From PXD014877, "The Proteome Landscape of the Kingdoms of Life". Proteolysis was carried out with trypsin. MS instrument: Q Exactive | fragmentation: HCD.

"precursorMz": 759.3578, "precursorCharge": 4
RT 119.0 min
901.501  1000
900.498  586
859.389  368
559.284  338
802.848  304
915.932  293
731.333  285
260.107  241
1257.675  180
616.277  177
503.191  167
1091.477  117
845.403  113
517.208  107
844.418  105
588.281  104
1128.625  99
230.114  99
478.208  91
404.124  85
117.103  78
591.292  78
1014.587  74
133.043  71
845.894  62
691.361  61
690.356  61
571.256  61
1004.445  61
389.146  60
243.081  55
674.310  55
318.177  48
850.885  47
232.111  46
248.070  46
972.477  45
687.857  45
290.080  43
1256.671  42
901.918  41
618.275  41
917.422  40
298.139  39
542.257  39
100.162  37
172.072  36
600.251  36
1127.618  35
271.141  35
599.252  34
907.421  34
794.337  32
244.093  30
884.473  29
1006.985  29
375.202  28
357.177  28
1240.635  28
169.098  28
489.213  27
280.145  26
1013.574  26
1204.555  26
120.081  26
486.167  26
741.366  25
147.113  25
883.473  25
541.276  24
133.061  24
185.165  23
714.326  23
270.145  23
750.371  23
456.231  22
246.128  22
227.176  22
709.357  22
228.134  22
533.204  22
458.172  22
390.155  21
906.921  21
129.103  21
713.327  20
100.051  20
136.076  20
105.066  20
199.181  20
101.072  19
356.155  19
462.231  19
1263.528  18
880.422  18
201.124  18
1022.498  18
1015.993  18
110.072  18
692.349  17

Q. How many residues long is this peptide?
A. The peptide has 30 residues.

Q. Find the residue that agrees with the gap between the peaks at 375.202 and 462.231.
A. They sit 87.029 apart, and that matches serine (S) (residue mass 87.032).

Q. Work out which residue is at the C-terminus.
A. Lysine, K.

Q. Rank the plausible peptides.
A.
#1 GNVANPHTSHC(+57.02)LGSGDILISC(+57.02)LGDPSGNGK 99%

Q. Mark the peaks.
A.
110.072 Imm-H
129.103 y1-H2O
133.043 Imm-C(cam)
147.113 y1
172.072 b2
271.141 b3
280.145 y6^2+
318.177 y3
356.155 internal PSGN
375.202 y4
462.231 y5
541.276 y6-H2O
542.257 y6-NH3
559.284 y6
674.310 y7
713.327 y8-H2O
731.333 y8
794.337 b16-NH3^2+
802.848 b16^2+
844.418 y9
845.403 y17^2+
859.389 b17^2+
906.921 b18-H2O^2+
907.421 b18-NH3^2+
915.932 b18^2+
972.477 b19^2+
1004.445 y10
1006.985 b20-H2O^2+
1015.993 b20^2+
1091.477 y11
1204.555 y12

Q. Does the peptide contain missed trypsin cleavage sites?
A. No.

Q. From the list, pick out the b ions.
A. b2, b3, b16, b17, b18, b19 and b20.

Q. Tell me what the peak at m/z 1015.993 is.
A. You are looking at b20^2+ at m/z 1015.993, which corresponds to the first 20 residues (GNVANPHTSHCLGSGDILIS), charge 2+.

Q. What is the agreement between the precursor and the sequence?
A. Calc. m/z 759.3581, error -0.4 ppm.